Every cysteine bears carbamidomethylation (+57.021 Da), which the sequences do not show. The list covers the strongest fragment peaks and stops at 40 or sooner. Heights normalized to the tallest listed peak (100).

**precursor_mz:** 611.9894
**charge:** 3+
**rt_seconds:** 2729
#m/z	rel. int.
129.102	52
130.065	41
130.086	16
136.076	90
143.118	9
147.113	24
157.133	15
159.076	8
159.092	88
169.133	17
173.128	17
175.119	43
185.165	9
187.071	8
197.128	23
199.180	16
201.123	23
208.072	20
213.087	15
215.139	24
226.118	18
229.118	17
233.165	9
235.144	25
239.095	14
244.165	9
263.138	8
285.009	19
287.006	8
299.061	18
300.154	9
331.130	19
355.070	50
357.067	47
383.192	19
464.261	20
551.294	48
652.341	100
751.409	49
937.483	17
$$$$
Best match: KDPVADLGTWVTSFAAR
Certainty: 90%
Alternatives: n/a
Modified residues: none; Monoisotopic mass: 1832.9421 Da; Precursor error: +2.3 ppm; Intensity explained: 38%; Cleavages seen: 6 of 16
Fragment annotation: y1 175.119 | y4 464.261 | y5 551.294 | y6 652.341 | y7 751.409 | y8 937.483 | b2-H2O 226.118 | int(ADL) 300.154 | int(DPVA) 383.192 | immonium W 159.092

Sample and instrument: Digestion was done with trypsin. Precursors were fragmented using HCD; instrument: Q Exactive.